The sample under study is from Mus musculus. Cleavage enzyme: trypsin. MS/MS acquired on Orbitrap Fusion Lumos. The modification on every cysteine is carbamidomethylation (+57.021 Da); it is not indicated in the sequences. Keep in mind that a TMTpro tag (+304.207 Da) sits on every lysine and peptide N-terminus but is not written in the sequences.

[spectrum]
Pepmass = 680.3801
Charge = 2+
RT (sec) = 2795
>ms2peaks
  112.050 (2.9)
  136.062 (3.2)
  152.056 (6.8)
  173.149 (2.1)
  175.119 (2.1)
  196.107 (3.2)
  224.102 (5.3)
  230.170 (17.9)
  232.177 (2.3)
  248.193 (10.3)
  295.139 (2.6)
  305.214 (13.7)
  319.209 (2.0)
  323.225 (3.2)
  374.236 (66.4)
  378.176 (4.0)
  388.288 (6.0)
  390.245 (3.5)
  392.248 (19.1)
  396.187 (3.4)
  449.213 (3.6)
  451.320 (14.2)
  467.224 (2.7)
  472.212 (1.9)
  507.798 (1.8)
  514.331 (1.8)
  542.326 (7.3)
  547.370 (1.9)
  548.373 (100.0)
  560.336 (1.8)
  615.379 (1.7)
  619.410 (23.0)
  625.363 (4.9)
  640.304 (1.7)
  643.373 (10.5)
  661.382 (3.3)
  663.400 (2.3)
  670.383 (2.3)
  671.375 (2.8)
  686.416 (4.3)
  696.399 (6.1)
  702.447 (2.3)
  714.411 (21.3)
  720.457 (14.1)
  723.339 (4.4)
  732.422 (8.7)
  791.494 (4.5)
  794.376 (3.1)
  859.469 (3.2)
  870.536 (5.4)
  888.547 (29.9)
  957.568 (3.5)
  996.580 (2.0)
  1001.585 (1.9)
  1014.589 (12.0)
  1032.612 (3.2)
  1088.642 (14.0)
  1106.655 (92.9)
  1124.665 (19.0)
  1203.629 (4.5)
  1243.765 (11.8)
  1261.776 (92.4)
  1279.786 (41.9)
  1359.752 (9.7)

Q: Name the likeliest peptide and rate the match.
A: S(+79.97)PATAPK
Confidence in the match: firm

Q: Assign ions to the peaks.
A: 548.373 y2, 888.547 y6, 619.410 y3, 714.411 b5-H3PO4, 451.320 y1, 720.457 y4, 305.214 cleaved tag, 643.373 b4-H3PO4, 1359.752 prec, 542.326 b3-H3PO4, 870.536 y6-H2O, 791.494 y5, 723.339 b4-H2O, 794.376 b5-H2O, 671.375 prec-H2O++, 702.447 y4-H2O, 472.212 b1, 640.304 b3